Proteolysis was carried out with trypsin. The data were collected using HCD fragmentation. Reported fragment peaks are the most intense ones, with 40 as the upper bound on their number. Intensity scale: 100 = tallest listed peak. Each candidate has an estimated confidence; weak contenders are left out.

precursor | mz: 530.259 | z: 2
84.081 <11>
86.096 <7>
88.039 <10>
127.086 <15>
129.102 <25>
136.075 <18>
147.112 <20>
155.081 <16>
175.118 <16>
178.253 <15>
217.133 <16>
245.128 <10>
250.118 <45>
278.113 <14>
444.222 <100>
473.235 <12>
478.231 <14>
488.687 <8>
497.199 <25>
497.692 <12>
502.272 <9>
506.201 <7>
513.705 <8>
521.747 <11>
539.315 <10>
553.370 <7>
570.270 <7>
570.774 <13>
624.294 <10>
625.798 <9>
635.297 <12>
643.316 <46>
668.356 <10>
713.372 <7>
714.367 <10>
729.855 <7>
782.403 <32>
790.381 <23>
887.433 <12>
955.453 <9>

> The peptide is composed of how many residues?
8 amino acid residues.

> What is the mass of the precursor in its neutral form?
1058.503 Da, the result of (m/z minus 1.00728) times 2.

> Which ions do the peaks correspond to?
147.112 -> y(1); 539.315 -> y(4); 668.356 -> y(5); 782.403 -> y(6); 473.235 -> y(7) 2+; 278.113 -> b(2); 129.102 -> y(1)-H2O; 250.118 -> a(2); 521.747 -> parent-NH3 2+; 84.081 -> immonium K-NH3; 136.075 -> immonium Y

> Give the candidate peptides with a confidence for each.
1. NYNEYTKK 99%

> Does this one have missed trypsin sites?
The chain stayed uncut after K7, which makes 1.

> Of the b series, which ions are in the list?
b2.

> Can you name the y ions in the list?
y1, y4, y5, y6 and y7.